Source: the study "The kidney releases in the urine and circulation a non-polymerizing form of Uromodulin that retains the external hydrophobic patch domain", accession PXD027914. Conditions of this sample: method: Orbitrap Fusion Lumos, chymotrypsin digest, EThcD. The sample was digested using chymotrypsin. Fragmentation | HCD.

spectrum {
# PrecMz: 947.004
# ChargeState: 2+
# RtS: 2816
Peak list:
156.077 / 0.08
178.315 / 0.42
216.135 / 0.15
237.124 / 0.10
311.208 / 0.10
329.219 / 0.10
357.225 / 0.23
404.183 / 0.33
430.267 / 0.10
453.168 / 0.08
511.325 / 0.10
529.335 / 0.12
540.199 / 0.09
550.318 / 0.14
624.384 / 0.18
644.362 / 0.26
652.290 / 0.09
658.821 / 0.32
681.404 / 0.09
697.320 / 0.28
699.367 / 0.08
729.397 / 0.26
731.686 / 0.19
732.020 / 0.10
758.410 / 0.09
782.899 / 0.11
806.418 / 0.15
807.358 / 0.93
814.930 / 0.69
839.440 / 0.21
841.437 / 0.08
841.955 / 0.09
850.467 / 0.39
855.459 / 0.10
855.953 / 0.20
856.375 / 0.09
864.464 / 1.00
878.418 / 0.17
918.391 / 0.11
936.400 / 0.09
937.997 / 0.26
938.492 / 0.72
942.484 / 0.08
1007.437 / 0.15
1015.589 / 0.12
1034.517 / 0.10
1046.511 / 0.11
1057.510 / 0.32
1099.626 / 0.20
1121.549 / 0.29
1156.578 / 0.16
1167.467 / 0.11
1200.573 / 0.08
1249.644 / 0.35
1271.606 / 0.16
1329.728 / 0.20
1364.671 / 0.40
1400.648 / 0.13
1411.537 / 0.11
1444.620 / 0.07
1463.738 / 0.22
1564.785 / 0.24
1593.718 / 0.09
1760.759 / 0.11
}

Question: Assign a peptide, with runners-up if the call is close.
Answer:
  SKLTVDKSRWQQGNVF | near certain

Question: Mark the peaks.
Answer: 878.418: y7+, 1034.517: y8+, 1121.549: y9+, 1249.644: y10+, 1364.671: y11+, 1463.738: y12+, 1564.785: y13+, 782.899: y13++, 839.440: y14++, 216.135: b2+, 329.219: b3+, 430.267: b4+, 529.335: b5+, 644.362: b6+, 1015.589: b9+, 1329.728: b11+, 729.397: b12++, 814.930: b14++, 864.464: b15++, 311.208: b3-H2O+, 511.325: b5-H2O+, 806.418: b14-NH3++, 855.459: b15-H2O++, 855.953: b15-NH3++, 937.997: prec-H2O++, 938.492: prec-NH3++

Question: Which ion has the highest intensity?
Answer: Identity of m/z 864.464: b15++ - the first 15 residues (SKLTVDKSRWQQGNV), charge 2+.

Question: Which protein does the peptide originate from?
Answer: Immunoglobulin gamma-1 heavy chain (P0DOX5), residues 410 to 425 (not unique: other genes encoding it, 2).

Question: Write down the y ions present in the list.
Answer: y7, y8, y9, y10, y11, y12, y13 and y14.